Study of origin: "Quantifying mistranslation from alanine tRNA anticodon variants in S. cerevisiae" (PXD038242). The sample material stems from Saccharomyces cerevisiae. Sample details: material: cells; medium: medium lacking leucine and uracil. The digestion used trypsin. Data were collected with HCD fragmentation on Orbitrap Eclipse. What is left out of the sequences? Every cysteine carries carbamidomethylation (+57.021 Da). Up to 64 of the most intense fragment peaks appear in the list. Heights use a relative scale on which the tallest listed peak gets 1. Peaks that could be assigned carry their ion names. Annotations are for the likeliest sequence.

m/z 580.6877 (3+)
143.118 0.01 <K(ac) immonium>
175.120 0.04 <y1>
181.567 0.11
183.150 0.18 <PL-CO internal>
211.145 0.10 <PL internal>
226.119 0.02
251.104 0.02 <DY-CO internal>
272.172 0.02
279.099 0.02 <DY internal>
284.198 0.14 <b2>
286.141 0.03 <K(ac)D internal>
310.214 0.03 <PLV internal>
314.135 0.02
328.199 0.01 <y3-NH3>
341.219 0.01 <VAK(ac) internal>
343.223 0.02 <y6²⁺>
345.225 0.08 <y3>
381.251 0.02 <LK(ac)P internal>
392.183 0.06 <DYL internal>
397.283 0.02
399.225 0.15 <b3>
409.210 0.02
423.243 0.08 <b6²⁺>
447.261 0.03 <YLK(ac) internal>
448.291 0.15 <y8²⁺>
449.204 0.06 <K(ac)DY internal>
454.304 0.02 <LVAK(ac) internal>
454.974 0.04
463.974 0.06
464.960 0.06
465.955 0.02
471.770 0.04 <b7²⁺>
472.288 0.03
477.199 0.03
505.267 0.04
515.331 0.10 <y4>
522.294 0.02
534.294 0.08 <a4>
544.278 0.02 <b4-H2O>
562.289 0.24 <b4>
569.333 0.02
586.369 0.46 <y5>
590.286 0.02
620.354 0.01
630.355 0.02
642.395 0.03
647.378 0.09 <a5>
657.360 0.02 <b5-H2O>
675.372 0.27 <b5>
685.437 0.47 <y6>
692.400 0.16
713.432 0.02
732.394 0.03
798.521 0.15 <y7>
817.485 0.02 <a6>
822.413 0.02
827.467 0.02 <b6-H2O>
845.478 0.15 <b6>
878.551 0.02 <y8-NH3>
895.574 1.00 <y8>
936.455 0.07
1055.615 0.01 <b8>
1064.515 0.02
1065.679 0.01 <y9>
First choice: LK(ac)DYLK(ac)PLVAK(ac)GLR
Probability: 85%
Modifications: acetylation on K2, acetylation on K6 and acetylation on K11
Chemical formula: C82H138N20O21
Precursor mass error: +3.9 ppm
Intensity explained: 83%
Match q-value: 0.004
Protein: Delta-aminolevulinic acid dehydratase (HEM2, P05373)
Position in protein: 71-84
Residues whose order the peaks leave open: L1-K2, G12-L13